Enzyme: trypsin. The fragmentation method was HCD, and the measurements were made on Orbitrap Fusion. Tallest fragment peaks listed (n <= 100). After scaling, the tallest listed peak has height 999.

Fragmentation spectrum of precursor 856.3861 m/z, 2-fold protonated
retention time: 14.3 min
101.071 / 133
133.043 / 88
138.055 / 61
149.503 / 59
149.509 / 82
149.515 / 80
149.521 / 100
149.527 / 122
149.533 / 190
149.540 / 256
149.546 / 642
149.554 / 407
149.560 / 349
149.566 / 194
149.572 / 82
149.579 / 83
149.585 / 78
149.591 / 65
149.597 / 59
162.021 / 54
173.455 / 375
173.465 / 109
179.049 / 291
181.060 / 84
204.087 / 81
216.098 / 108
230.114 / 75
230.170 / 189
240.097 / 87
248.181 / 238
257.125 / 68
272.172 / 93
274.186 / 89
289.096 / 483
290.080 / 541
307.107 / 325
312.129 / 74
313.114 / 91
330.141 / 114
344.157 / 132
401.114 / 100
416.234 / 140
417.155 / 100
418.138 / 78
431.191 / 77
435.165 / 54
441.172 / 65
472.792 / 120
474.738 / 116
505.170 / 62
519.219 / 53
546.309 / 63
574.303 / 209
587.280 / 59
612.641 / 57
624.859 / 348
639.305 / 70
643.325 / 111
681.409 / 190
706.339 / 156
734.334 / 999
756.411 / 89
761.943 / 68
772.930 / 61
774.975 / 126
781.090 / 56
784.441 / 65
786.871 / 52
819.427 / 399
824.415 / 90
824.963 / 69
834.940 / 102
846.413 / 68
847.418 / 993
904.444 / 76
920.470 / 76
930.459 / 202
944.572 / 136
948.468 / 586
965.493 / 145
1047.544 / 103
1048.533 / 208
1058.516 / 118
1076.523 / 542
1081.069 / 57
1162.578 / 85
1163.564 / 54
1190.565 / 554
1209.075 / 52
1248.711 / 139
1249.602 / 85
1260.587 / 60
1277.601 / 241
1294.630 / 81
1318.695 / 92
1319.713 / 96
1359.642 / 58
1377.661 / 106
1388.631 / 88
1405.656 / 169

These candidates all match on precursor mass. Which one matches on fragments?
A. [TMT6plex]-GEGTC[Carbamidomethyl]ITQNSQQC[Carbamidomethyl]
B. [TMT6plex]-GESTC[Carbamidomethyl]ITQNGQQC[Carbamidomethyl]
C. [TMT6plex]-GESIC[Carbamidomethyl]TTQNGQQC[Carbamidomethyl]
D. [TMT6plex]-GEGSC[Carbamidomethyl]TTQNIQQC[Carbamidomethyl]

A. Match counts for b and y ions: 12 for A, 6 for B, 6 for C and 6 for D.

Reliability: very high
Ion assignments: y(1) +C[Carbamidomethyl] (179.049) | y(2) +Q (307.107) | y(3) +Q (435.165) | b(2) +[TMT6plex]-GE (416.234) | b(4) +GT (574.303) | b(5) +C[Carbamidomethyl] (734.334) | b(6) +I (847.418) | b(7) +T (948.468) | b(8) +Q (1076.523) | b(9) +N (1190.565) | b(10) +S (1277.601) | b(11) +Q (1405.656) | y(2)-18 (289.096) | y(2)-17 (290.080) | y(3)-18 (417.155) | y(3)-17 (418.138) | y(4)-17 (505.170) | b(7)-18 (930.459) | b(8)-18 (1058.516) | b(11)-17 (1388.631) | a(4) (546.309) | a(5) (706.339) | a(6) (819.427) | a(7) (920.470) | a(8) (1048.533) | a(9) (1162.578) | a(10) (1249.602) | a(11) (1377.661) | int(QNS-18) (312.129) | int(QNS) (330.141) | int(TQN) (344.157) | int(TQNS) (431.191) | Imm-Q (101.071) | Imm-C(cam) (133.043) | cleaved tag (230.170)